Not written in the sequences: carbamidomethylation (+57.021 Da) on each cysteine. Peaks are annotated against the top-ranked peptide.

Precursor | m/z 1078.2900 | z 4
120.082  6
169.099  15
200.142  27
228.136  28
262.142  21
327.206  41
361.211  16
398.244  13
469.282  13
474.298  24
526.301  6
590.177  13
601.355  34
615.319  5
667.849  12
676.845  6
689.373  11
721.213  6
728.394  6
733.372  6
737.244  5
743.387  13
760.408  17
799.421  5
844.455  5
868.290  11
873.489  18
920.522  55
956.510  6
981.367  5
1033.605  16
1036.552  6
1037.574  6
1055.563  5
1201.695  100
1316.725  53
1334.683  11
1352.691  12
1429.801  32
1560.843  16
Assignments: y2 +DK 262.142; y3 +V 361.211; y4 +L 474.298; y8 920.522; y9 +I 1033.605; y11 +PA 1201.695; y11++ 601.355; y12 +D 1316.725; y13 +L 1429.801; y14 +M 1560.843; internal PA 169.099; internal PAIGEF 615.319; imm(F) 120.082
Interpretation: LVAAGYALYGSATMLVLAMDCGVNCFMLDPAIGEFILVDK at M+1 (confidence 0.55)

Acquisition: The sample material stems from Homo sapiens. MS2 fragmentation method: HCD.